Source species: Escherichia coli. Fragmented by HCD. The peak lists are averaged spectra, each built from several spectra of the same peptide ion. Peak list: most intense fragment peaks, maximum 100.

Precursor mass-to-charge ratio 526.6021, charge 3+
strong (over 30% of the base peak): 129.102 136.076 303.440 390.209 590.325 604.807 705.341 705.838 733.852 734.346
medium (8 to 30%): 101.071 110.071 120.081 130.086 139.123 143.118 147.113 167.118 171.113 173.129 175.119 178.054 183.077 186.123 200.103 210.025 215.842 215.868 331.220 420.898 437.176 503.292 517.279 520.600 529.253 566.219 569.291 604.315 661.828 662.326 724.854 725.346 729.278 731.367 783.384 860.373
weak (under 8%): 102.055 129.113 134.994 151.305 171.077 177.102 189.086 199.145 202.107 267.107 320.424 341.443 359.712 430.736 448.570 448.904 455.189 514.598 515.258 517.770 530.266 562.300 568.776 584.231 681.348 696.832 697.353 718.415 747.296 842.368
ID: ESTHEYLKSLGASR, probability 0.99
Calculated monoisotopic mass: 1576.7845 Da
Bonds covered: 10 of 13
From protein: Probable acrylyl-CoA reductase AcuI (acuI, P26646)
Residues: 181-194
Organism: Escherichia coli
Fragment ions: a(1) = 102.055, imm(H) = 110.071, imm(R) = 129.113, imm(Y) = 136.076, y(1) = 175.119, a(2) = 189.086, y(7)^2+ = 359.712, y(4) = 390.209, y(11)^3+ = 420.898, b(4)-18 = 437.176, b(4) = 455.189, y(5) = 503.292, precursor-18^3+ = 520.600, b(9)-18^2+ = 529.253, y(10)^2+ = 562.300, b(5)-18 = 566.219, b(5) = 584.231, y(6) = 590.325, y(12)^2+ = 681.348, y(7) = 718.415, b(6)-18 = 729.278, b(6) = 747.296, b(7)-18 = 842.368, b(7) = 860.373